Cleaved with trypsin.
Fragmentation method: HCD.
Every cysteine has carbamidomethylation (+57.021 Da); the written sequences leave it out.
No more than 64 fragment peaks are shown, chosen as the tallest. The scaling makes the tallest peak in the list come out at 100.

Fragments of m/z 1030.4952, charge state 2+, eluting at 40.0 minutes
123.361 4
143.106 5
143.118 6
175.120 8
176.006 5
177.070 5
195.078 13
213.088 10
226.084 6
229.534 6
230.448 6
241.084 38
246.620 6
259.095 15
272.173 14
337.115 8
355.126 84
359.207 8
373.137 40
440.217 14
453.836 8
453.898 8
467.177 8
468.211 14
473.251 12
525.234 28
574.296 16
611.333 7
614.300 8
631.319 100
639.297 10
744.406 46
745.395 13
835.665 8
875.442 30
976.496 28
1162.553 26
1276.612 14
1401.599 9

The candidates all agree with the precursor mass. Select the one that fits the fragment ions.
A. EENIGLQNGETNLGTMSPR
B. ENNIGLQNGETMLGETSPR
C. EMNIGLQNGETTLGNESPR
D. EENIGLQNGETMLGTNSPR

Answer: D (EENIGLQNGETMLGTNSPR).

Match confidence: 99%
Fragment annotation:
175.120 y1
241.084 b2-H2O
259.095 b2
272.173 y2
355.126 b3-H2O
359.207 y3
373.137 b3
468.211 b4-H2O
473.251 y4
525.234 b5-H2O
574.296 y5
614.300 y6-NH3
631.319 y6
639.297 b6-NH3
744.406 y7
875.442 y8
976.496 y9
1162.553 y11
1276.612 y12